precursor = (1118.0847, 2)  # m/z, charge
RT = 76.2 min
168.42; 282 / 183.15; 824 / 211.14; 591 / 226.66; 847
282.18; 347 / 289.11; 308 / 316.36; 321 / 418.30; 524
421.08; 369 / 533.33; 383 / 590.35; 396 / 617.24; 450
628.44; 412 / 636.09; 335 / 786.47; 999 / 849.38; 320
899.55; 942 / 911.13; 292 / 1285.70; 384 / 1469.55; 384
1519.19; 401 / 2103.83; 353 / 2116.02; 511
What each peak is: 786.47 b5; 899.55 b6; 418.30 b1; 590.35 b3; 1285.70 b10-H2O; 533.33 b2; 282.18 internal PIA
Call: [TMTpro]-IDGPVISESTPIAETIMAS
Probability correct: 0.90
Other possibilities: nothing close
Modifications: a TMTpro tag on the N-terminus
Chemical formula: C91[13C]7H164N20[15N]2O34S
Calculated mass: 2234.1677 Da
Precursor error: -5.7 ppm
Source protein: Lamina-associated polypeptide 2, isoforms beta/gamma (TMPO, P42167)
Protein positions: 270-288
Precursor neutral mass: 2234.155 Da
Residues whose order the peaks leave open: P4-V5, S7-S19

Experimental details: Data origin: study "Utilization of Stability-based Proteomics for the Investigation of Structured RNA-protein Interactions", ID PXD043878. The sample was sourced from Homo sapiens. Experimental condition: strain: LNCaP; material: nuclear lysate. Enzyme: trypsin. Instrument: Orbitrap Exploris 480; fragmentation: HCD.